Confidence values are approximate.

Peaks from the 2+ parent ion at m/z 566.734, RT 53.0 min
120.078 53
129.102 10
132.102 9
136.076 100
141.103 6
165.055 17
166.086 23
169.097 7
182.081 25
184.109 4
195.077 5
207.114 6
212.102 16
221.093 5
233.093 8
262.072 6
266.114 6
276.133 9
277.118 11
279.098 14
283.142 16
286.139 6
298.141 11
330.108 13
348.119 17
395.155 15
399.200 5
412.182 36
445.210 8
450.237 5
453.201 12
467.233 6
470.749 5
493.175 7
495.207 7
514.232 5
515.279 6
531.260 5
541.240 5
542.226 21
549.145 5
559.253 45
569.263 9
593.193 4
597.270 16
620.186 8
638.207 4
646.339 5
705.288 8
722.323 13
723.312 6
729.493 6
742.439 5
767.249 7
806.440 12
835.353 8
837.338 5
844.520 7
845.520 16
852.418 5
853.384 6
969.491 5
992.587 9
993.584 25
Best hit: NPAEFYDNY - high
Formula: C52H65N11O18
Source protein: Zinc finger CCCH domain-containing protein 6 (ZC3H6, P61129)
Residues: 593-601
Fragment assignments:
120.078 53 immonium F
129.102 10 n/a
132.102 9 n/a
136.076 100 immonium Y
141.103 6 int PA-28
165.055 17 n/a
166.086 23 n/a
169.097 7 int PA
182.081 25 y1
184.109 4 a2
195.077 5 b2-17
207.114 6 n/a
212.102 16 b2
221.093 5 n/a
233.093 8 n/a
262.072 6 n/a
266.114 6 b3-17
276.133 9 n/a
277.118 11 int EF
279.098 14 y2-17
283.142 16 b3
286.139 6 n/a
298.141 11 int PAE
330.108 13 n/a
348.119 17 n/a
395.155 15 b4-17
399.200 5 n/a
412.182 36 b4
445.210 8 int PAEF
450.237 5 n/a
453.201 12 n/a
467.233 6 n/a
470.749 5 n/a
493.175 7 n/a
495.207 7 n/a
514.232 5 n/a
515.279 6 n/a
531.260 5 a5
541.240 5 b5-18
542.226 21 b5-17
549.145 5 n/a
559.253 45 b5
569.263 9 n/a
593.193 4 n/a
597.270 16 n/a
620.186 8 n/a
638.207 4 n/a
646.339 5 n/a
705.288 8 b6-17
722.323 13 b6
723.312 6 n/a
729.493 6 n/a
742.439 5 n/a
767.249 7 n/a
806.440 12 n/a
835.353 8 n/a
837.338 5 b7
844.520 7 n/a
845.520 16 n/a
852.418 5 n/a
853.384 6 n/a
969.491 5 n/a
992.587 9 n/a
993.584 25 n/a

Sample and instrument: Organism of origin: Homo sapiens. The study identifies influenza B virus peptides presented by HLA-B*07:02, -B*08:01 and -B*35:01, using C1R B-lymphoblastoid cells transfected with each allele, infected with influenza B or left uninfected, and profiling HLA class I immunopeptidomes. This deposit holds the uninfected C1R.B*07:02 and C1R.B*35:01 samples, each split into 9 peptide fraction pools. Sample details: strain: C1R.B*35:01; material: B-lymphoblastoid cells; genotype: transfected with HLA-B*35:01; treatment: uninfected; extract: HLA class I peptides immunopurified with W6/32 antibody; fraction: pool 7. The peptides were measured without protease digestion. Instrument of acquisition: Q Exactive.